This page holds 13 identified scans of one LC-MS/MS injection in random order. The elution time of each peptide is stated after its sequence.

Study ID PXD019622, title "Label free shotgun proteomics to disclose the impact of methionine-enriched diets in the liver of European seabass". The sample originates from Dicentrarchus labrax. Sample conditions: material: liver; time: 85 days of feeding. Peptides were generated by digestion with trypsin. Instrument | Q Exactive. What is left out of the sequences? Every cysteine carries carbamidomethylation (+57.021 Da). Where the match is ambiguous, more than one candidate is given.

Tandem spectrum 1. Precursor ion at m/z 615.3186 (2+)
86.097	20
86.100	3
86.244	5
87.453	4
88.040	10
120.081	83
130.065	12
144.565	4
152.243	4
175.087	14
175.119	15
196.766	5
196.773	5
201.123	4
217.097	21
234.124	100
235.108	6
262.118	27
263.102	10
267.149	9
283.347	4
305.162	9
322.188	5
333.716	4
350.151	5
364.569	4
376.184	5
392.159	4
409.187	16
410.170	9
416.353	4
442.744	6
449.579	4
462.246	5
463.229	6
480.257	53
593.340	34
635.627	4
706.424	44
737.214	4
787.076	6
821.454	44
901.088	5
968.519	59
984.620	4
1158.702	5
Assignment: NFFDLLGTFR 99%
What each peak is:
y(1): 175.119
y(2): 322.188
y(4): 480.257
y(5): 593.340
y(6): 706.424
y(7): 821.454
y(8): 968.519
b(2): 262.118
b(3): 409.187
y(2)-NH3: 305.162
y(4)-H2O: 462.246
y(4)-NH3: 463.229
b(3)-NH3: 392.159
a(2): 234.124
int. FD-CO: 235.108
int. FD: 263.102
int. FDL: 376.184
int. FFD: 410.170
L/I immonium: 86.097
D immonium: 88.040
F immonium: 120.081
RT (min): 146.5

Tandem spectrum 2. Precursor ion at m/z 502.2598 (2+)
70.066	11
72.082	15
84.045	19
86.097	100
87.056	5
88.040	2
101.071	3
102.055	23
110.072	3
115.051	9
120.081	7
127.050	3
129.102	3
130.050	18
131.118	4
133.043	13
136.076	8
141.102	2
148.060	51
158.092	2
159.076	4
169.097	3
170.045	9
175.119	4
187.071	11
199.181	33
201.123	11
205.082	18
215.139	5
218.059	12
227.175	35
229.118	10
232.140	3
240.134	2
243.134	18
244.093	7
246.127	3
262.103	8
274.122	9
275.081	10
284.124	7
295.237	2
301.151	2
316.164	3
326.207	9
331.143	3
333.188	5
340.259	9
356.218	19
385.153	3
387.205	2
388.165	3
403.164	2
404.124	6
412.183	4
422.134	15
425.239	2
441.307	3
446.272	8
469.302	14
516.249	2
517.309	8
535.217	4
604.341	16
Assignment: ILLELCGGE 99%
What each peak is:
y(1): 148.060
y(2): 205.082
y(3): 262.103
y(4): 422.134
y(5): 535.217
b(2): 227.175
b(3): 340.259
b(4): 469.302
y(1)-H2O: 130.050
y(2)-H2O: 187.071
y(3)-H2O: 244.093
y(4)-H2O: 404.124
a(2): 199.181
a(4): 441.307
int. GG-CO: 87.056
int. GG: 115.051
int. LE-CO: 215.139
int. CG: 218.059
int. LE: 243.134
int. LC-CO: 246.127
int. LC: 274.122
int. CGG: 275.081
int. LCG: 331.143
int. LLE: 356.218
int. ELC-H2O: 385.153
int. LCGG: 388.165
int. ELC: 403.164
int. LELC: 516.249
E-H2O immonium: 84.045
L/I immonium: 86.097
E immonium: 102.055
C(cam) immonium: 133.043
RT (min): 111.9

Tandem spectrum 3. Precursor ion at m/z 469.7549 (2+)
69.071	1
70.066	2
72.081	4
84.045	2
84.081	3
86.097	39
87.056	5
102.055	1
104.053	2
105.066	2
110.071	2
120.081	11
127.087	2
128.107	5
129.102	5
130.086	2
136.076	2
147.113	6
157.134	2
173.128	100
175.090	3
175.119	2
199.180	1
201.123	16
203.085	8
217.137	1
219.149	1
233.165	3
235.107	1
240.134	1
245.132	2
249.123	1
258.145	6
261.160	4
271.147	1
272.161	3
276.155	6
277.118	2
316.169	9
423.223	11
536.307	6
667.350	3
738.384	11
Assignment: SIAMIFEK 99%
What each peak is:
y(1): 147.113
y(2): 276.155
y(3): 423.223
y(4): 536.307
y(5): 667.350
y(6): 738.384
b(2): 201.123
b(3): 272.161
y(1)-H2O: 129.102
y(1)-NH3: 130.086
y(2)-H2O: 258.145
a(2): 173.128
int. AM-CO: 175.090
int. AM: 203.085
int. MI-CO: 217.137
int. IF-CO: 233.165
int. MI: 245.132
int. FE-CO: 249.123
int. IF: 261.160
int. FE: 277.118
int. IAM: 316.169
E-H2O immonium: 84.045
K-NH3 immonium: 84.081
L/I immonium: 86.097
E immonium: 102.055
M immonium: 104.053
F immonium: 120.081
RT (min): 80.6

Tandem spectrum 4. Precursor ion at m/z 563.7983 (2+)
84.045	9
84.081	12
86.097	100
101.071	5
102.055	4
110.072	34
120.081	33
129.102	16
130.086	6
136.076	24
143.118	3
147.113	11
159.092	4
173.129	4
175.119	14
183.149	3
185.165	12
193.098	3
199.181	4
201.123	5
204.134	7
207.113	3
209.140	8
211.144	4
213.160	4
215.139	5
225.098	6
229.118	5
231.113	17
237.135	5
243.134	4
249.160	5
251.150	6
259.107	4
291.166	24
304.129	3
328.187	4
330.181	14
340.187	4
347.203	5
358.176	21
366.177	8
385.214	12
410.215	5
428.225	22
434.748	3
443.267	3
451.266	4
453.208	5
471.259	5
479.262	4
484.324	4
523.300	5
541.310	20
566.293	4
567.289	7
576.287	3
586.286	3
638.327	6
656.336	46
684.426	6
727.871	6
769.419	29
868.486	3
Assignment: [-17.0265]-QFVLDLHSGK 99%
What each peak is:
y(1): 147.113
y(2): 204.134
y(3): 291.166
y(4): 428.225
y(5): 541.310
y(6): 656.336
y(7): 769.419
y(7)(2+): 385.214
y(8): 868.486
y(8)(2+): 434.748
b(2): 259.107
b(3): 358.176
b(4): 471.259
b(5): 586.286
y(1)-H2O: 129.102
y(1)-NH3: 130.086
y(4)-H2O: 410.215
y(5)-H2O: 523.300
y(6)-H2O: 638.327
a(1): 84.045
a(2): 231.113
a(3): 330.181
a(4): 443.267
int. VL-CO: 185.165
int. LD-CO: 201.123
int. VL: 213.160
int. HS: 225.098
int. LD: 229.118
int. LH: 251.150
int. VLD: 328.187
int. DLH: 366.177
int. DLHS: 453.208
int. LDLH: 479.262
K-NH3 immonium: 84.081
L/I immonium: 86.097
Q immonium: 101.071
H immonium: 110.072
F immonium: 120.081
RT (min): 97.1

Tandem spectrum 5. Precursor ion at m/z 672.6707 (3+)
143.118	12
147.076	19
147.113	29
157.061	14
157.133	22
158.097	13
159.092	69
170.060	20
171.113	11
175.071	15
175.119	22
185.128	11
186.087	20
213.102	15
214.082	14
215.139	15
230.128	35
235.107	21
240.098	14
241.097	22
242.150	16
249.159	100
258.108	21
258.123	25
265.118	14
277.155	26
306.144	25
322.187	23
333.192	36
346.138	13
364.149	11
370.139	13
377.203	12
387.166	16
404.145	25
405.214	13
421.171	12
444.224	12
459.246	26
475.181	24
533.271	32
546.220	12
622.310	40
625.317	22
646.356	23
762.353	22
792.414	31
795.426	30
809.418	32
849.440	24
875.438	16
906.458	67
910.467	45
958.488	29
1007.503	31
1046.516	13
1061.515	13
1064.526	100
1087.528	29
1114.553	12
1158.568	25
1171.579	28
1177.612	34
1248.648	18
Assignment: YLQEYAALGTGGGIYHFR 99%
What each peak is:
y(1): 175.119
y(2): 322.187
y(3): 459.246
y(3)(2+): 230.128
y(4): 622.310
y(6): 792.414
y(7): 849.440
y(8): 906.458
y(9): 1007.503
y(10): 1064.526
y(11): 1177.612
y(12): 1248.648
b(2): 277.155
b(3): 405.214
y(10)-H2O: 1046.516
a(2): 249.159
int. ALG: 242.150
int. YAA: 306.144
int. EYA-H2O: 346.138
int. EYA: 364.149
int. QEY: 421.171
Apparently also in the isolation window: WAEYGLTFTEK/2 at m/z 672.83, with y(1) 147.113, b(2) 258.123, y(3) 377.203, b(3) 387.166, y(5) 625.317, y(7) 795.426, y(8) 958.488, y(9) 1087.528, y(10) 1158.568
RT (min): 94.9

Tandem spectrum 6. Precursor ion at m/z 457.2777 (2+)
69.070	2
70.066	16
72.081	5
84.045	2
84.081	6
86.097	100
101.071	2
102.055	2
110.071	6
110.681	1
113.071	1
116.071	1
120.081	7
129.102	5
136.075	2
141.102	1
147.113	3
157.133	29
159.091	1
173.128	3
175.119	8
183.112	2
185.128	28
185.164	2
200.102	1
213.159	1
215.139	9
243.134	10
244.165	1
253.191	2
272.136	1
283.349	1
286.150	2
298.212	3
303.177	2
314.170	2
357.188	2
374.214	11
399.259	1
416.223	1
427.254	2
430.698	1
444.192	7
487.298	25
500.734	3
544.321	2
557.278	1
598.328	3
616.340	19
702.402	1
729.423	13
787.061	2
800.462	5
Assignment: LALELAQR 99%
What each peak is:
y(1): 175.119
y(2): 303.177
y(3): 374.214
y(4): 487.298
y(5): 616.340
y(6): 729.423
y(7): 800.462
b(2): 185.128
b(3): 298.212
b(4): 427.254
y(2)-NH3: 286.150
y(3)-NH3: 357.188
y(5)-H2O: 598.328
a(2): 157.133
a(4): 399.259
int. AQ: 200.102
int. LE-CO: 215.139
int. LE: 243.134
int. ALE: 314.170
E-H2O immonium: 84.045
L/I immonium: 86.097
Q immonium: 101.071
E immonium: 102.055
RT (min): 59.0

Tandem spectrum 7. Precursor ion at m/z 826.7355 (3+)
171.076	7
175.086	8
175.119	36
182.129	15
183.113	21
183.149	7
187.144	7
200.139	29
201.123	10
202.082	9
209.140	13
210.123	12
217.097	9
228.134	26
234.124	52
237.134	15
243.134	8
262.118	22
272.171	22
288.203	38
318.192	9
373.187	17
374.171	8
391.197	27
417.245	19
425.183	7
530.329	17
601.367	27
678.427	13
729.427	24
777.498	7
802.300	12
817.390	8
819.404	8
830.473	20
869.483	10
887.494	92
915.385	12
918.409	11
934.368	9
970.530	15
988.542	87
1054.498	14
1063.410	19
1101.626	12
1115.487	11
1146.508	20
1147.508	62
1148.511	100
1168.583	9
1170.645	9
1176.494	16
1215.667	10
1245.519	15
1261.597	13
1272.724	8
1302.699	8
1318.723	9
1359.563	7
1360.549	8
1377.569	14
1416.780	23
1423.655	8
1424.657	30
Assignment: NFYNEHEELSNLTGTQALELR 99%
What each peak is:
y(1): 175.119
y(2): 288.203
y(3): 417.245
y(4): 530.329
y(5): 601.367
y(6): 729.427
y(7): 830.473
y(8): 887.494
y(9): 988.542
y(10): 1101.626
y(11): 1215.667
y(12): 1302.699
b(2): 262.118
b(3): 425.183
b(7): 934.368
b(8): 1063.410
b(9): 1176.494
b(11): 1377.569
y(8)-H2O: 869.483
y(9)-H2O: 970.530
b(10)-H2O: 1245.519
b(11)-H2O: 1359.563
b(11)-NH3: 1360.549
a(2): 234.124
int. LS-H2O: 183.113
int. LS: 201.123
int. SN: 202.082
int. EL: 243.134
Apparently also in the isolation window: QVYLPMSYCYAVR/2 at m/z 825.39, with b(2) 228.134, b(3) 391.197, b(7) 819.404, y(7) 918.409, y(9) 1146.508
RT (min): 100.7

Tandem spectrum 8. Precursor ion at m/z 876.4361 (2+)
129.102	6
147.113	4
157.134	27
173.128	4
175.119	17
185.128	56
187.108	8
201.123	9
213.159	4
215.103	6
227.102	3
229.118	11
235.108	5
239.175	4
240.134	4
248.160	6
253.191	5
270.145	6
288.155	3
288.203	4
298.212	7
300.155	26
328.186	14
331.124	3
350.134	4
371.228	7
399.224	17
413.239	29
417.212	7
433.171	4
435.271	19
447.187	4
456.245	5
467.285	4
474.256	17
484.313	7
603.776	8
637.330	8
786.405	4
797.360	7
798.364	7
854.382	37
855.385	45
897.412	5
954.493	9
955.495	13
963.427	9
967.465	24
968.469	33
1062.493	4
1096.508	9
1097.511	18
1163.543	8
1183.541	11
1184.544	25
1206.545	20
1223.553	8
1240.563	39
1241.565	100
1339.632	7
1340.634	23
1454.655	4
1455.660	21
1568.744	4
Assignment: LALDVGSELGCSDFIR 99%
What each peak is:
y(1): 175.119
y(2): 288.203
y(3): 435.271
y(5): 637.330
y(6): 797.360
y(7): 854.382
y(8): 967.465
y(9): 1096.508
y(10): 1183.541
y(11): 1240.563
y(12): 1339.632
y(13): 1454.655
b(2): 185.128
b(3): 298.212
b(4): 413.239
a(2): 157.134
int. DV-CO: 187.108
int. LD-CO: 201.123
int. DV: 215.103
int. LD: 229.118
int. ALD: 300.155
int. LDV: 328.186
int. SDF: 350.134
int. ALDV: 399.224
RT (min): 120.0

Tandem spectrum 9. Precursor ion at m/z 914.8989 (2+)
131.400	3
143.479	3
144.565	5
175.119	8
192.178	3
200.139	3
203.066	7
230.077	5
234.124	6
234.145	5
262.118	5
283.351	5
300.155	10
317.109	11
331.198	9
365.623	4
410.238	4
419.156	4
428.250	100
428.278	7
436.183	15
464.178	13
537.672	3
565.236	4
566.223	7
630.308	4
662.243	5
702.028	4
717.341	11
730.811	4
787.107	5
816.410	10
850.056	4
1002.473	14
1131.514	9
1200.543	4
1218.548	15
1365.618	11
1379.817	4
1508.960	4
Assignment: SDNFFSEGEVSSDPPSK 99%
What each peak is:
y(2): 234.145
y(3): 331.198
y(4): 428.250
y(6): 630.308
y(7): 717.341
y(8): 816.410
y(10): 1002.473
y(11): 1131.514
y(12): 1218.548
y(13): 1365.618
b(2): 203.066
b(3): 317.109
b(4): 464.178
y(4)-H2O: 410.238
y(12)-H2O: 1200.543
a(4): 436.183
int. DN: 230.077
int. NF-CO: 234.124
int. NF: 262.118
RT (min): 71.7

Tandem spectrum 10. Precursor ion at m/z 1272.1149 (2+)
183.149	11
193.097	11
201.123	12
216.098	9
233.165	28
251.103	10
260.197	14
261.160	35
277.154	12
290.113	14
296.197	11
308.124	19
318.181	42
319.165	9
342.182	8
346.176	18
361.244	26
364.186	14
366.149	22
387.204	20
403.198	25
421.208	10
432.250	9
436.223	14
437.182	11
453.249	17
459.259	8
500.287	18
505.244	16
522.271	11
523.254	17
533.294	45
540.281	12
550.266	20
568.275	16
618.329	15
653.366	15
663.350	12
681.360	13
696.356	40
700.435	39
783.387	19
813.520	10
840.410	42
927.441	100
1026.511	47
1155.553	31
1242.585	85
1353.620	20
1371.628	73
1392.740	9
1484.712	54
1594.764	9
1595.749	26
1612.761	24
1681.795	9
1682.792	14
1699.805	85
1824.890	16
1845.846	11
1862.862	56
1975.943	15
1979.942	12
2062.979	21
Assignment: LFGYSLYSQLESEVSGSYGDTLK 99%
What each peak is:
y(2): 260.197
y(3): 361.244
y(5): 533.294
y(6): 696.356
y(7): 783.387
y(8): 840.410
y(9): 927.441
y(10): 1026.511
y(11): 1155.553
y(12): 1242.585
y(13): 1371.628
y(14): 1484.712
y(15): 1612.761
y(16): 1699.805
y(17): 1862.862
y(18): 1975.943
y(19): 2062.979
b(2): 261.160
b(3): 318.181
b(5): 568.275
b(6): 681.360
y(13)-H2O: 1353.620
y(15)-H2O: 1594.764
y(15)-NH3: 1595.749
y(16)-H2O: 1681.795
y(17)-NH3: 1845.846
b(5)-H2O: 550.266
b(6)-H2O: 663.350
a(2): 233.165
a(5): 540.281
a(6): 653.366
int. SL: 201.123
int. SQ: 216.098
int. YS: 251.103
int. LY: 277.154
int. GYS-H2O: 290.113
int. GYS: 308.124
int. YSL-H2O: 346.176
int. YSL: 364.186
int. GYSL: 421.208
y(16)-H2O isotope: 1682.792
RT (min): 144.4

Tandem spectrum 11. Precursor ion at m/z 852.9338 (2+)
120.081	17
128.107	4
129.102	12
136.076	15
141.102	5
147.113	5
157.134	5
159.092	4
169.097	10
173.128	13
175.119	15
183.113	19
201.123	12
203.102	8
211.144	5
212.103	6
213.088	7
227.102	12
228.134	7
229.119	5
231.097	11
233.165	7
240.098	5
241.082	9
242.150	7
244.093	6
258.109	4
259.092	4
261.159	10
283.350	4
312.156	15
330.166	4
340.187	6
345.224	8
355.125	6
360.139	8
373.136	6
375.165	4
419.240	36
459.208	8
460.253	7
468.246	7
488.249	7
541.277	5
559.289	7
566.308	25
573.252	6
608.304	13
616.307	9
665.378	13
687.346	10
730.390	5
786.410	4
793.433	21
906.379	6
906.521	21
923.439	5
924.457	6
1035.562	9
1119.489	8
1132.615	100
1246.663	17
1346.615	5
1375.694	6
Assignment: VTEENPELQVFPFR 99%
What each peak is:
y(1): 175.119
y(3): 419.240
y(4): 566.308
y(5): 665.378
y(6): 793.433
y(7): 906.521
y(8): 1035.562
y(9): 1132.615
y(10): 1246.663
y(11): 1375.694
b(2): 201.123
b(3): 330.166
b(4): 459.208
b(5): 573.252
b(2)-H2O: 183.113
b(3)-H2O: 312.156
a(2): 173.128
int. TE-CO: 203.102
int. NP: 212.103
int. TE-H2O: 213.088
int. PE: 227.102
int. QV: 228.134
int. TE: 231.097
int. EE-H2O: 241.082
int. LQ: 242.150
int. EN: 244.093
int. EE: 259.092
int. PEL: 340.187
int. EEN-H2O: 355.125
int. TEE: 360.139
int. EEN: 373.136
int. PELQ: 468.246
F immonium: 120.081
RT (min): 112.4

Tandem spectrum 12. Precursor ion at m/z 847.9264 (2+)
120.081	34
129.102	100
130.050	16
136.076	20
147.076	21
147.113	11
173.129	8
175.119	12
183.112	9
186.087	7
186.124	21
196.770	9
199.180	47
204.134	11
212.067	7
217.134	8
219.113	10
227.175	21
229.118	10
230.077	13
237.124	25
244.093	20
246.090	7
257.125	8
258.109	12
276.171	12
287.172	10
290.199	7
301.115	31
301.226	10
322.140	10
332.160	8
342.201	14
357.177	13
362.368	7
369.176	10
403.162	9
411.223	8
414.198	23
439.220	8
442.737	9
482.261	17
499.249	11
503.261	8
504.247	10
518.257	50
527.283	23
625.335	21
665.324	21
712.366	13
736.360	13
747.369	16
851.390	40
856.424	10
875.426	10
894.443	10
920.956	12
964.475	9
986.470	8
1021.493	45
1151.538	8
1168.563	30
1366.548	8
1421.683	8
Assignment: LLDNAFGLDAFKDQQ 99%
What each peak is:
y(1): 147.076
y(4): 518.257
y(5): 665.324
y(6): 736.360
y(7): 851.390
y(8): 964.475
y(9): 1021.493
y(10): 1168.563
b(2): 227.175
b(3): 342.201
b(5): 527.283
y(1)-NH3: 130.050
y(2)-H2O: 257.125
y(2)-NH3: 258.109
y(10)-NH3: 1151.538
b(4)-NH3: 439.220
a(2): 199.180
int. DNA: 301.115
int. GLDA: 357.177
int. LDNA: 414.198
F immonium: 120.081
RT (min): 122.0

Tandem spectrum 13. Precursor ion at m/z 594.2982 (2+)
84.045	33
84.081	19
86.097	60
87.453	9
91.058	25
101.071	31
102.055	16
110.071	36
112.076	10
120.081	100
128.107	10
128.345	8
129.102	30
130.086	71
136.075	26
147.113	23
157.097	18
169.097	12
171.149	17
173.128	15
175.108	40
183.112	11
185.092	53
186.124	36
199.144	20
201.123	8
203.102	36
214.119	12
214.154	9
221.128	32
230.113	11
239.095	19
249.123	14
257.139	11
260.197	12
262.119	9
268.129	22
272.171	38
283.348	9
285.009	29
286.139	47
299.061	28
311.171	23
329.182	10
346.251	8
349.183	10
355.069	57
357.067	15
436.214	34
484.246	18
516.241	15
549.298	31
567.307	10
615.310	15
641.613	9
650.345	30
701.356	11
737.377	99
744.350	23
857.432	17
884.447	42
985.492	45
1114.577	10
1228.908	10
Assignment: TTTFSTLSSSR 99%
What each peak is:
y(3): 349.183
y(4): 436.214
y(5): 549.298
y(6): 650.345
y(7): 737.377
y(8): 884.447
y(9): 985.492
b(2): 203.102
y(9)-H2O(2+): 484.246
b(2)-H2O: 185.092
b(3)-H2O: 286.139
a(2): 175.108
L/I immonium: 86.097
F immonium: 120.081
RT (min): 39.9